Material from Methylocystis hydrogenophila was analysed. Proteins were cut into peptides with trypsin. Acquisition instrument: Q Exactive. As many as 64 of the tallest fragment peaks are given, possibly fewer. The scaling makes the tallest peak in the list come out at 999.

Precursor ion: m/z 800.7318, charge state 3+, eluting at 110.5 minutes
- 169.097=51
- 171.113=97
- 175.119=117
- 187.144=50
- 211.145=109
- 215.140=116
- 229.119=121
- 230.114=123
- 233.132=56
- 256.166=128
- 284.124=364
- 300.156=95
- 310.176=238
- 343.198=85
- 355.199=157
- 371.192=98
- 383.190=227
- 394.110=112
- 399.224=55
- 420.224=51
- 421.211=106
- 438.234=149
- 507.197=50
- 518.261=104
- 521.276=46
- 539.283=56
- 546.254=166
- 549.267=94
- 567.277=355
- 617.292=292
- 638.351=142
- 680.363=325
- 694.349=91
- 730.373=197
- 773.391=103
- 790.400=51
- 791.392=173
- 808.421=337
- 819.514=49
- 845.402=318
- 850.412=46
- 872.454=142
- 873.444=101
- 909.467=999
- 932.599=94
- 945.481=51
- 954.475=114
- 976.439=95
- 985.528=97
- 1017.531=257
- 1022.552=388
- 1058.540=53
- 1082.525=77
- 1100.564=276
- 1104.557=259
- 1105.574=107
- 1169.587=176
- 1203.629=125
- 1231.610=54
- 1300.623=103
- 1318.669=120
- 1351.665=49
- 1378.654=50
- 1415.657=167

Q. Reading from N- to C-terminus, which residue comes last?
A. K, that is, lysine.

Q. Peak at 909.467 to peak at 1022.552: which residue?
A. Subtraction gives 113.085, which matches the residue mass of leucine or isoleucine (L/I) (113.084).

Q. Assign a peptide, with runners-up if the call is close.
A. VGVPADVYAIDMM(+15.99)ITQIEQYK
Certainty: secure

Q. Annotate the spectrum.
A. {"909.467": "y7", "1022.552": "y8", "284.124": "internal-PAD", "567.277": "y4", "808.421": "y6", "680.363": "y5", "617.292": "internal-PADVYA", "1100.564": "b11", "310.176": "y2", "383.190": "internal-VPAD", "1169.587": "y9", "791.392": "y6-NH3", "1415.657": "y11", "546.254": "internal-PADVY", "438.234": "y3", "872.454": "b9", "638.351": "b7", "256.166": "b3", "230.114": "internal-TQ", "229.119": "internal-ID", "215.140": "internal-IT", "394.110": "internal-DMM(+15.99)", "421.211": "y3-NH3", "1300.623": "y10", "371.192": "internal-QIE", "985.528": "b10", "300.156": "internal-AID", "549.267": "y4-H2O", "343.198": "internal-ITQ", "539.283": "b6", "1231.610": "b12", "169.097": "internal-PA", "420.224": "y3-H2O", "187.144": "internal-IT-CO", "507.197": "internal-IDMM(+15.99)", "1351.665": "y11-CH4SO", "521.276": "b6-H2O"}

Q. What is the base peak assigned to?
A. The peak at m/z 909.467 is assigned to y7, which represents the last 7 residues (TQIEQYK), charge 1+.